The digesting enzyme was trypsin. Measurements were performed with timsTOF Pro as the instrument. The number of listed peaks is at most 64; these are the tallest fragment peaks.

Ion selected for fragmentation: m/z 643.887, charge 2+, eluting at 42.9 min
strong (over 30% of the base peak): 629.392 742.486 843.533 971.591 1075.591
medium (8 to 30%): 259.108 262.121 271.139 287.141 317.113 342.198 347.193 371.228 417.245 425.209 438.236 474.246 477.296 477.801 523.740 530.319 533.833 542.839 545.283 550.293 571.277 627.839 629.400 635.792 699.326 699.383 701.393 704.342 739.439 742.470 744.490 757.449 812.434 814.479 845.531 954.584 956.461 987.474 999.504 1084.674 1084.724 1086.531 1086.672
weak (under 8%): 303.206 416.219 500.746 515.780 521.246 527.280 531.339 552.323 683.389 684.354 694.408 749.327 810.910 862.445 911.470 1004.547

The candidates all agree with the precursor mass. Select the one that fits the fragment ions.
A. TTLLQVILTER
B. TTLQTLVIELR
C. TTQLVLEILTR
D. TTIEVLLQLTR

B
Matched b and y ions by option: 3 for A, 8 for B, 3 for C and 3 for D.

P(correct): 0.99
Fragment matches:
y3 417.245
y8-H2O++ 477.296
b5-H2O 527.280
y9-H2O++ 533.833
y9++ 542.839
y5 629.400
b7-H2O 739.439
y6 742.486
b7 757.449
y7 843.533
y8 971.591
y9 1084.674